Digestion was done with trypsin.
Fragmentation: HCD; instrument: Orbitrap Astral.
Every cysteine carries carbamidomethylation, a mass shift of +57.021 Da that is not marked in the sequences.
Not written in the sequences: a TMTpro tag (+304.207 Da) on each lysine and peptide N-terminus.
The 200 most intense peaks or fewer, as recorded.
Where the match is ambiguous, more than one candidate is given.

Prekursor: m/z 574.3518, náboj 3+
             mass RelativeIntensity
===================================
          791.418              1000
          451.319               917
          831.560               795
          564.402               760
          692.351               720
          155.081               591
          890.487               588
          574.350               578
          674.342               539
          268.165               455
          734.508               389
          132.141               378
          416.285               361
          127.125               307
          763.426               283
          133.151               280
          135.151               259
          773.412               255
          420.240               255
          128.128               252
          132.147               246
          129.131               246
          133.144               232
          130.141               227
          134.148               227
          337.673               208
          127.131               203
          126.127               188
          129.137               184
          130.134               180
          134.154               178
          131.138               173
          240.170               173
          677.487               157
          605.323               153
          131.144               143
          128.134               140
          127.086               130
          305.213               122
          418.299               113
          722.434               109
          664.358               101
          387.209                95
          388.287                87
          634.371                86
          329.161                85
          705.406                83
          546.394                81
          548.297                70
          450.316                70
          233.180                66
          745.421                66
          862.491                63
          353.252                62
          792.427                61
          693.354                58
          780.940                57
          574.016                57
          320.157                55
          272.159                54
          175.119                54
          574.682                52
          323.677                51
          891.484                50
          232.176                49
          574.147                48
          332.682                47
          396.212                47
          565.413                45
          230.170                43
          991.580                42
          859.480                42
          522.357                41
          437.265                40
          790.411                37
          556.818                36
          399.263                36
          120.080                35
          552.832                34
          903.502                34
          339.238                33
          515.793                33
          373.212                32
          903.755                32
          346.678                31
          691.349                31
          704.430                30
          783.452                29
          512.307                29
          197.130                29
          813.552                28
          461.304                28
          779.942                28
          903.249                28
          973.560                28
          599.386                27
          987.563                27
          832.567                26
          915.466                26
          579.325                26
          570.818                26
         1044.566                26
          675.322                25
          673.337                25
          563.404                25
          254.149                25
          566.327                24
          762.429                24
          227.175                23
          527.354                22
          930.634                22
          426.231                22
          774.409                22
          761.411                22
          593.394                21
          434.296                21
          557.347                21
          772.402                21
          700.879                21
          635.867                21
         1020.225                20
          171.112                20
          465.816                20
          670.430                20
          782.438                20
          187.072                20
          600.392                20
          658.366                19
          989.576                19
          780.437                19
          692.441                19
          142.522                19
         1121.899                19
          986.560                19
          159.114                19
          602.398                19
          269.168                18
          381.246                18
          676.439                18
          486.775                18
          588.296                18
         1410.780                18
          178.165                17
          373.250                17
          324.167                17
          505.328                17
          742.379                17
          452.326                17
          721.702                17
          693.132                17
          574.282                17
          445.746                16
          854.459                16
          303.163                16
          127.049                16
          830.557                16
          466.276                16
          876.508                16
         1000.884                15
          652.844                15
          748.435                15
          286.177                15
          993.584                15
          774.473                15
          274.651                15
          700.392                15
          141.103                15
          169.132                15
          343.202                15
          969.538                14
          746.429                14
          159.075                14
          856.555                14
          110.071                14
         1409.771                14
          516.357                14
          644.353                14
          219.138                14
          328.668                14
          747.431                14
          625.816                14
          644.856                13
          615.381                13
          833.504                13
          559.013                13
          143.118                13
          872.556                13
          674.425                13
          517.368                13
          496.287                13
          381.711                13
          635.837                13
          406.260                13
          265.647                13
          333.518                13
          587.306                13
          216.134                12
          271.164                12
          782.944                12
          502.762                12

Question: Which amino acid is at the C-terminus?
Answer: Lysine, K.

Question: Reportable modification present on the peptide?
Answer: No modifications to list.

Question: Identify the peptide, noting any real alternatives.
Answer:
1. DQGSVVPGLLK, probability 0.99

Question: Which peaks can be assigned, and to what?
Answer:
126.13,tag reporter
127.09,PG-28 internal
127.13,tag reporter
127.13,tag reporter
128.13,tag reporter
128.13,tag reporter
129.13,tag reporter
129.14,tag reporter
130.13,tag reporter
130.14,tag reporter
131.14,tag reporter
131.14,tag reporter
132.14,tag reporter
132.15,tag reporter
133.14,tag reporter
133.15,tag reporter
134.15,tag reporter
134.15,tag reporter
135.15,tag reporter
143.12,GL-28 internal
155.08,PG internal
171.11,GL internal
227.18,LL internal
254.15,VPG internal
268.17,PGL internal
269.17,PGL internal isotope
286.18,SVV internal
305.21,intact tag
381.25,PGLL internal
416.29,y5(2+)
420.24,b1
434.30,y1-17
451.32,y1
452.33,y1 isotope
465.82,y6(2+)
546.39,y2-18
548.30,b2
564.40,y2
574.35,prec(3+)
574.68,prec(3+) isotope
587.31,b3-18
588.30,b3-17
605.32,b3
664.36,a4
674.34,b4-18
675.32,b4-17
677.49,y3
692.35,b4
693.35,b4 isotope
734.51,y4
763.43,a5
773.41,b5-18
774.41,b5-18 isotope
791.42,b5
792.43,b5 isotope
831.56,y5
832.57,y5 isotope
862.49,a6
890.49,b6
891.48,b6 isotope
930.63,y6
969.54,b7-18
1044.57,b8

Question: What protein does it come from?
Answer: Microtubule-associated protein 6 (MAP6, Q96JE9), residues 462 to 472.